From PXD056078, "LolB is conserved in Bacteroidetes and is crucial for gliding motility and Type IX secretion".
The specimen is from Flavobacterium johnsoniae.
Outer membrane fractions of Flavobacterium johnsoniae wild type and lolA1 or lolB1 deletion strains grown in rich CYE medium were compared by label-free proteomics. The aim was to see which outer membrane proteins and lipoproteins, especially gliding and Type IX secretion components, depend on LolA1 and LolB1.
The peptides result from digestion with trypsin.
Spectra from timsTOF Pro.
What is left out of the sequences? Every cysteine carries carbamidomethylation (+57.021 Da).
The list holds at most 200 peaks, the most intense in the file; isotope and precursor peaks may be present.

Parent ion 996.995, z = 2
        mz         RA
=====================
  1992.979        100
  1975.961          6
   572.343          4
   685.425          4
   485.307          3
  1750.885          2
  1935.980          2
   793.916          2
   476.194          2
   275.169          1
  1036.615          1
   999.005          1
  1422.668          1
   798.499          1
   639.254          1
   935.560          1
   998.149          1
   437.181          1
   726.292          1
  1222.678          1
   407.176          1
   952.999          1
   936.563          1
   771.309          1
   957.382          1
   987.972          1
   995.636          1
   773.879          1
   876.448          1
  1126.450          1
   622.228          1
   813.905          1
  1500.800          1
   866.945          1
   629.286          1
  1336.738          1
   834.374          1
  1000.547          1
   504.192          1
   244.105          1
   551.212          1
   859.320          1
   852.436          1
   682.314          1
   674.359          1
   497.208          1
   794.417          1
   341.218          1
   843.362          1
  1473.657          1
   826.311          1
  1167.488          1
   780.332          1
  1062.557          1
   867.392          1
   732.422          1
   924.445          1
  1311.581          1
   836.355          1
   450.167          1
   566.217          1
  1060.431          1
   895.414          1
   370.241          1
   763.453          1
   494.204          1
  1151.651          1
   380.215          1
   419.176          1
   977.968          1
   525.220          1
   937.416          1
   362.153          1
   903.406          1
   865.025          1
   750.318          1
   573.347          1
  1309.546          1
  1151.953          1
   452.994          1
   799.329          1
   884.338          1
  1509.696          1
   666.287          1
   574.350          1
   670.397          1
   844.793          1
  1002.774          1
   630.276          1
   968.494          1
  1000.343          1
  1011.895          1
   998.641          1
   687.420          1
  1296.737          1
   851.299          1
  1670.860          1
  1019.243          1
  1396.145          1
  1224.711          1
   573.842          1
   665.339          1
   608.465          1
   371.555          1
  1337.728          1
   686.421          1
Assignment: GWYSYNADTHIISPIAGK
ID confidence: 90%
Modified residues: none; Monoisotopic mass: 1991.9741 Da; Explained intensity: 80%; Backbone bonds with an ion: 15 of 17; Protein: Hypothetical lipoprotein (Fjoh_0248, A5FND4); Residues: 139-156; Species: Flavobacterium johnsoniae
Ions assigned:
275.169 → y_3
485.307 → y_5
572.343 → y_6
685.425 → y_7
798.499 → y_8
935.560 → y_9
1036.615 → y_10
1151.651 → y_11
1222.678 → y_12
1336.738 → y_13
793.916 → y_15^2+
1935.980 → y_17
968.494 → y_17^2+
244.105 → b_2
407.176 → b_3
494.204 → b_4
771.309 → b_6
957.382 → b_8
895.414 → b_16^2+
866.945 → y_16-NH3^2+
476.194 → b_4-H2O
639.254 → b_5-H2O
987.972 → precursor-H2O^2+
1992.979 → precursor
573.347 → y_6 isotope
574.350 → y_6 2nd isotope
794.417 → y_15^2+ isotope
936.563 → y_9 isotope